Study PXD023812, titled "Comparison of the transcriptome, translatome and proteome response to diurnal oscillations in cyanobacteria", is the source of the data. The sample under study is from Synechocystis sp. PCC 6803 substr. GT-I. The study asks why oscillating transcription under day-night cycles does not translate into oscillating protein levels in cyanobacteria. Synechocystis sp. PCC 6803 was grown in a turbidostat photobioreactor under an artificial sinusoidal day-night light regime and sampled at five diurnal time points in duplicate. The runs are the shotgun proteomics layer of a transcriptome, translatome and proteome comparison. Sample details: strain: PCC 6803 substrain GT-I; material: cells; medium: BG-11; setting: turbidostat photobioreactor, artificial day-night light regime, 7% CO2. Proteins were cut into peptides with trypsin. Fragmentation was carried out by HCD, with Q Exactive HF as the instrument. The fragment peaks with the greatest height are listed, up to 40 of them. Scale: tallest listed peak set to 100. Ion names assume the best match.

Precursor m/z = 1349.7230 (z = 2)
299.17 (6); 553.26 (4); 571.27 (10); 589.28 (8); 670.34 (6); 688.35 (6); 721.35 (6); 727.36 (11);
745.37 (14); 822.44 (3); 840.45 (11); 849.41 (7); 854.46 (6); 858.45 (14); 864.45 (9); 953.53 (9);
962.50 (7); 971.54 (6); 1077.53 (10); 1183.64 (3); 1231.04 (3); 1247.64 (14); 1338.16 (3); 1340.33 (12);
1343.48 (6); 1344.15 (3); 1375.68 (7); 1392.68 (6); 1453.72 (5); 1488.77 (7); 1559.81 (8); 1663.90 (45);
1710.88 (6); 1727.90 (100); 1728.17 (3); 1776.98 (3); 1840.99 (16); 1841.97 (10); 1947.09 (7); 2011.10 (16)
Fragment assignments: 299.17 -> LQG internal; 571.27 -> b6-H2O; 589.28 -> b6; 670.34 -> b7-H2O; 688.35 -> b7; 721.35 -> y7; 727.36 -> b8-H2O; 745.37 -> b8; 840.45 -> b9-H2O; 849.41 -> y8; 858.45 -> b9; 864.45 -> y17++; 953.53 -> b10-H2O; 962.50 -> y9; 971.54 -> b10; 1077.53 -> y10; 1183.64 -> y12-CH4SO; 1247.64 -> y12; 1375.68 -> y13; 1488.77 -> y14; 1559.81 -> y15; 1663.90 -> y17-CH4SO; 1710.88 -> y17-NH3; 1727.90 -> y17; 1776.98 -> y18-CH4SO; 1840.99 -> y18; 1947.09 -> y20-CH4SO; 2011.10 -> y20
Proposed peptides:
- TSELSAVGLLPAALQGIDIQAM[+15.9949]LDGAK (99%)
Modified residues: oxidation on M22; Chemical formula: C117H200N30O40S; Calculated monoisotopic mass: 2697.4259 Da; Precursor error: +2.1 ppm; Protein: Glucose-6-phosphate isomerase (pgi, P52983); Location: 241-267; Neutral mass: 2697.431 Da